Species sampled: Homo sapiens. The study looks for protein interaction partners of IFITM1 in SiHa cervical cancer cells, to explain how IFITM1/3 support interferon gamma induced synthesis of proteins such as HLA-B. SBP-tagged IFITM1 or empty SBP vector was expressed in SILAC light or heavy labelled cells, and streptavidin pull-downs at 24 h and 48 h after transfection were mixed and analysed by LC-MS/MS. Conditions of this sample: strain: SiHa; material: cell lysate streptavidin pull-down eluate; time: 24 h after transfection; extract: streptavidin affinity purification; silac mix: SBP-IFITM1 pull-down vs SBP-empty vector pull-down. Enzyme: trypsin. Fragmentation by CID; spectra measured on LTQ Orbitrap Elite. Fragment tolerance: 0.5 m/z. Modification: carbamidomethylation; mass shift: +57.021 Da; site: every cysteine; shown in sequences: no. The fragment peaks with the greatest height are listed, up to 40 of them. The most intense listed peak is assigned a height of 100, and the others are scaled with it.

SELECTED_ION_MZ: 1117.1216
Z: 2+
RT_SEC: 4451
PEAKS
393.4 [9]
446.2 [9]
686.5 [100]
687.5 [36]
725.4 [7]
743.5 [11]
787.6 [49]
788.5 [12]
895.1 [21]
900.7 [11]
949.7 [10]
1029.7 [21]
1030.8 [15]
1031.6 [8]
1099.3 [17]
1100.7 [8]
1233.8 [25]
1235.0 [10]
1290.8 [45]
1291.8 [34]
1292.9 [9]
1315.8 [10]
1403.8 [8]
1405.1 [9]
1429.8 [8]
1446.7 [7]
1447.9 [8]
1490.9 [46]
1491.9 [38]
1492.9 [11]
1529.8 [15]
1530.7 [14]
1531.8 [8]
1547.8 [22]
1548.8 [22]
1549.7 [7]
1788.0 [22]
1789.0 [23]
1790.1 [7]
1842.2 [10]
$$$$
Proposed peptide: MSVQPTVSLGGFEITPPVVLR(+6.02)
Chance of being right: 99%
Mods: a heavy SILAC label on R21
Molecular formula: C95[13C]6H167N25O29S
Calculated monoisotopic mass: 2232.2284 Da
Precursor error: +0.1 ppm
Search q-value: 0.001
Peaks accounted for:
- 393.4: y3
- 686.5: y6
- 787.6: y7
- 900.7: y8
- 1029.7: y9
- 1233.8: y11
- 1290.8: y12
- 1403.8: y13
- 1490.9: y14
- 1788.0: y17
- 446.2: b4
- 743.5: b7
- 1446.7: b14
- 1547.8: b15
- 949.7: y18-H2O++
- 725.4: b7-H2O
- 1315.8: b13-H2O
- 1429.8: b14-NH3
- 1529.8: b15-H2O
- 687.5: y6 isotope
- 788.5: y7 isotope
- 1030.8: y9 isotope
- 1235.0: y11 isotope
- 1291.8: y12 isotope
- 1491.9: y14 isotope
- 1530.7: b15-H2O isotope
- 1548.8: b15 isotope
- 1789.0: y17 isotope